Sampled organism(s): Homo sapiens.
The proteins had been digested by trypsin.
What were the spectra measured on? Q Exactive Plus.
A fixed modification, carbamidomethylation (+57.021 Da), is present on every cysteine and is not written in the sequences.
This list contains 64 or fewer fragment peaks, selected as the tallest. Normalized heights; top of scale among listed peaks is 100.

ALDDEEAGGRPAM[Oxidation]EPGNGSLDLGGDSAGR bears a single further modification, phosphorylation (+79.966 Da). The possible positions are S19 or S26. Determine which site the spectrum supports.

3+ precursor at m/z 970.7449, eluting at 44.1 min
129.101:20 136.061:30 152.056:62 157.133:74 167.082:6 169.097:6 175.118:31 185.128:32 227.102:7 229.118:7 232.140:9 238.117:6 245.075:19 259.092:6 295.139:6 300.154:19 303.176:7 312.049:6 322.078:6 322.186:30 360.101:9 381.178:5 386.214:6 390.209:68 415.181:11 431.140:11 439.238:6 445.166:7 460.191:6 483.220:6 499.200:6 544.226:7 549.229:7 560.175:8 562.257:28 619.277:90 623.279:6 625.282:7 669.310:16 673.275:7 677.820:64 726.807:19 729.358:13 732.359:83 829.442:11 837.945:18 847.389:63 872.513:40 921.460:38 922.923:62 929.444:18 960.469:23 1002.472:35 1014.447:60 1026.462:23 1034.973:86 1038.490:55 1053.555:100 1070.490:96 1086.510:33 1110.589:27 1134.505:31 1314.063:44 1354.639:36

The residue carrying it is S19: ALDDEEAGGRPAM[Oxidation]EPGNGS[Phospho]LDLGGDSAGR. The ion evidence from y4 at 390.209, y7 at 619.277 and y8 at 732.359 matches a modified S19 and not a modification on S26.

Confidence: 0.99
Assigned peaks:
a2 157.133
int(PA) 169.097
y1 175.118
b2 185.128
int(EP) 227.102
int(LD) 229.118
y2 232.140
int(DE) 245.075
int(EE) 259.092
b3 300.154
y3 303.176
int(DDE) 360.101
y4 390.209
b4 415.181
b5 544.226
y6 562.257
y7 619.277
y15-H3PO4++ 677.820
y15++ 726.807
y8 732.359
y9 847.389
y10 960.469
b10 1014.447
y22-H3PO4++ 1034.973
y23-H3PO4++ 1070.490
y12-H3PO4 1086.510
y15-H3PO4 1354.639